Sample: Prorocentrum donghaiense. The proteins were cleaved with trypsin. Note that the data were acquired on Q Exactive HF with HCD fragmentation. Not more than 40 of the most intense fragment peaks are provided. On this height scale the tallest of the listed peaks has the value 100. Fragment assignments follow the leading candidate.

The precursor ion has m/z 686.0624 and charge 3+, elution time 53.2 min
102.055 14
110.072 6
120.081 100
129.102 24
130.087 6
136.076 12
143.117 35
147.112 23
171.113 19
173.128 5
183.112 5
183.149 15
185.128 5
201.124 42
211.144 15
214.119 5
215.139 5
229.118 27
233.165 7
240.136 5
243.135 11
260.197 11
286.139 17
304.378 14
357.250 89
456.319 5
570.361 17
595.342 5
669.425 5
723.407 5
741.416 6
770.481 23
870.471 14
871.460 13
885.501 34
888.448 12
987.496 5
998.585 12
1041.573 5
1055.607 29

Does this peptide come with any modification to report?
The answer is no.

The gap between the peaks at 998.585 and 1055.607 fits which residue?
The distance between the peaks is 57.022, which fits the residue mass of glycine (G), 57.021.

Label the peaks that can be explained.
102.055 = immonium E; 120.081 = b2-H2O++; 129.102 = y1-H2O; 130.087 = y1-NH3; 143.117 = internal LG-CO; 147.112 = y1; 171.113 = internal LG; 173.128 = internal TV-CO; 183.112 = internal TV-H2O; 183.149 = internal PL-CO; 201.124 = internal TV; 211.144 = internal PL; 214.119 = internal VN; 215.139 = internal EL-CO; 229.118 = internal LD; 240.136 = b2-NH3; 243.135 = internal EL; 260.197 = y2; 286.139 = internal GLD; 357.250 = y3; 456.319 = y4; 570.361 = y5; 595.342 = b5-NH3; 669.425 = y6; 723.407 = b6-H2O; 741.416 = b6; 770.481 = y7; 870.471 = b7-H2O; 871.460 = b7-NH3; 885.501 = y8; 998.585 = y9; 1041.573 = b9-NH3; 1055.607 = y10

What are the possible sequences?
1. QKELLEFLGLDTVNVPLK	99%

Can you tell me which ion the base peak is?
The peak at m/z 120.081 is the ion b2-H2O++, which here means the first 2 residues (QK), charge 2+ after loss of water.

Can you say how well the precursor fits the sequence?
Error +1.8 ppm vs. calculated m/z 686.0611.

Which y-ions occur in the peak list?
y1, y2, y3, y4, y5, y6, y7, y8, y9 and y10.